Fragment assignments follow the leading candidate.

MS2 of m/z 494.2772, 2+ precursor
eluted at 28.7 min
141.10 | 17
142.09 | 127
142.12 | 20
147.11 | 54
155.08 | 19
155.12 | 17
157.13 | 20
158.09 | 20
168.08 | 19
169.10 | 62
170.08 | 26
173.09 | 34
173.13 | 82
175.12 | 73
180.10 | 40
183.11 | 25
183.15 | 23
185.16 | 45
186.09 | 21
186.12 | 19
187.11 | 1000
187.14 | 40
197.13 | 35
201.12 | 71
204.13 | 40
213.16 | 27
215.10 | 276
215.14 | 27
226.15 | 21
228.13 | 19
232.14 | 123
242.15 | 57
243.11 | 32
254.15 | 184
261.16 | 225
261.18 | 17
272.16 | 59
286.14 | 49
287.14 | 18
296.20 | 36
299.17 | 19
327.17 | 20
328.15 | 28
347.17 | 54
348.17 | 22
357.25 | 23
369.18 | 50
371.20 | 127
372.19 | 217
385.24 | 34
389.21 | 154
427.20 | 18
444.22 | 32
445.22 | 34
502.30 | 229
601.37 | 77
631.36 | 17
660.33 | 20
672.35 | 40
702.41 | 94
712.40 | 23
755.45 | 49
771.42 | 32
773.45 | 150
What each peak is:
mz,ion
147.11,y1+
204.13,y2+
261.16,y3+
389.21,y4+
502.30,y5+
601.37,y6+
702.41,y7+
773.45,y8+
215.10,b2+
286.14,b3+
186.12,y2-H2O+
371.20,y4-H2O+
372.19,y4-NH3+
755.45,y8-H2O+
369.18,b4-H2O+
187.11,a2+
155.08,int AT-H2O
158.09,int QG-CO
173.09,int AT
173.13,int TV-CO
183.11,int TV-H2O
185.16,int VI-CO
186.09,int QG
201.12,int TV
213.16,int VI
242.15,int IQ
243.11,int QGG
254.15,int VAT-H2O
272.16,int VAT
299.17,int IQG
385.24,int ATVI
What it could be: {"DVATVIQGGK": "99%"}
Modifications: none; Calculated mass: 986.5397 Da; Mass error: +0.2 ppm; Explained intensity: 76%; Bonds covered: 8 of 9; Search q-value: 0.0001; Source protein: Probable endonuclease LCL3 (MMYC01_207654, A0A175VX81); Organism: Madurella mycetomatis; Order not shown by the fragments: D1-V2

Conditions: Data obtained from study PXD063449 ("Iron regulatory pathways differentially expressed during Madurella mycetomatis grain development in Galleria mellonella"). Organism(s): Madurella mycetomatis. Recorded for this sample: strain: MM55; material: mycelia; treatment: iron limitation; time: 7 days; medium: iron-deplete yeast nitrogen base with glucose and glutamine, pH 6.5; extract: SDS lysate, FASP tryptic digest. Cleavage enzyme: trypsin. How were the spectra acquired? On Q Exactive, using HCD.